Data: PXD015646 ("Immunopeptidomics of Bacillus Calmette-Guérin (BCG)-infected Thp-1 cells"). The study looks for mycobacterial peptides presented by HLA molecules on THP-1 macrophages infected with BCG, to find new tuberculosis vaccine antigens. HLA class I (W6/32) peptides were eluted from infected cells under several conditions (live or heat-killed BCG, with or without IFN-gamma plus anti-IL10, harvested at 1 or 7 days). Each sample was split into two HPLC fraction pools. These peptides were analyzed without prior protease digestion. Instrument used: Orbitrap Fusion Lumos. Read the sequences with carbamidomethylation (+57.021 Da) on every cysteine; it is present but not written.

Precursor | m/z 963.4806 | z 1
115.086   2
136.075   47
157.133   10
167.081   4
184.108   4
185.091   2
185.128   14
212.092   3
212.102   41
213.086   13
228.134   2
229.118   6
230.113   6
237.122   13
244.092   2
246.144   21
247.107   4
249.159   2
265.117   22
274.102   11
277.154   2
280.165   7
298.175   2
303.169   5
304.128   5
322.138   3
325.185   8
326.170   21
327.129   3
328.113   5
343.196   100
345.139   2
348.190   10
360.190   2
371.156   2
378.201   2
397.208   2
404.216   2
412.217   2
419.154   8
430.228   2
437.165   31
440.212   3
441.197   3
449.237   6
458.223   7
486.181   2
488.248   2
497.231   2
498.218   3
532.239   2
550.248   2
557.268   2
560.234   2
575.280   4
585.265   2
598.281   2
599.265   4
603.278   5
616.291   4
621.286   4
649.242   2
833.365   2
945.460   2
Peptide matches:
1) ALYTGDPNL, probability 0.99
Share of listed intensity explained: 81% | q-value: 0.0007 | From protein: SH3 domain and tetratricopeptide repeat-containing protein 1 (SH3TC1, Q8TE82) | Location: 1100-1108 | Observed mass: 962.473 Da
Marked peaks: 343.20 = y3, 136.08 = Imm-Y, 212.10 = internal PN, 437.17 = internal YTGD, 265.12 = internal YT, 246.14 = y2, 185.13 = b2, 237.12 = internal YT-CO, 213.09 = internal DP, 274.10 = internal TGD, 348.19 = b3, 157.13 = a2, 325.19 = y3-H2O, 458.22 = y4, 449.24 = b4, 603.28 = b6-H2O, 304.13 = internal YTG-H2O, 184.11 = internal PN-CO, 621.29 = b6, 247.11 = internal YT-H2O, 616.29 = y6, 599.27 = y6-NH3, 498.22 = y5-NH3, 327.13 = internal DPN, 322.14 = internal YTG, 440.21 = y4-H2O, 441.20 = y4-NH3, 249.16 = internal LY-CO, 185.09 = internal DP-CO, 277.15 = internal LY, 598.28 = y6-H2O, 497.23 = y5-H2O, 488.25 = b5-H2O, 360.19 = internal LYT-H2O, 945.46 = parent-H2O, 371.16 = internal TGDP, 228.13 = y2-H2O, 378.20 = internal LYT